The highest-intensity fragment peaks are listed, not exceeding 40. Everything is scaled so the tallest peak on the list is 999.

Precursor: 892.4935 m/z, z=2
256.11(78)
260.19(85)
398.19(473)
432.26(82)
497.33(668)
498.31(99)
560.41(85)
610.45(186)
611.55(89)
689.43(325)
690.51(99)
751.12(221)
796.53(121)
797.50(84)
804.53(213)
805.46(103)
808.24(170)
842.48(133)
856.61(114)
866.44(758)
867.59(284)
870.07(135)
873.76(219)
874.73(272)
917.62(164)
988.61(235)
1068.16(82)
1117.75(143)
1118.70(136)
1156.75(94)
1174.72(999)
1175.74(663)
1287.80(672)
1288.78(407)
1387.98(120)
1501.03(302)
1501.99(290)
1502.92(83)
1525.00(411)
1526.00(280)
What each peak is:
m/z 260.19: y2
m/z 432.26: y4
m/z 560.41: y5
m/z 689.43: y6
m/z 804.53: y7
m/z 917.62: y8
m/z 988.61: y9
m/z 1117.75: y10
m/z 1174.72: y11
m/z 1287.80: y12
m/z 1501.03: y14
m/z 751.12: y14^2
m/z 398.19: b3
m/z 497.33: b4
m/z 610.45: b5
m/z 796.53: b7
m/z 1525.00: b14
m/z 1156.75: y11-18
m/z 256.11: a2
m/z 498.31: b4 13C
m/z 611.55: b5 13C
m/z 690.51: y6 13C
m/z 805.46: y7 13C
m/z 1175.74: y11 13C
m/z 1288.78: y12 13C
m/z 1501.99: y14 13C
m/z 1526.00: b14 13C
Putative peptide: (+57.02)-IINVIGEAIDEKGDLK
Chance of being right: 75%
Other contenders: other (25%)
Precursor neutral mass: 1782.972 Da

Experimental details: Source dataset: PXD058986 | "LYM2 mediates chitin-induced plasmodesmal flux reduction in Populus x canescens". The sample comes from Populus tremula x Populus alba. Digestion of the proteins employed trypsin. The data come from LTQ Orbitrap Velos. Fragment masses are of low resolution, good to about 0.5 m/z.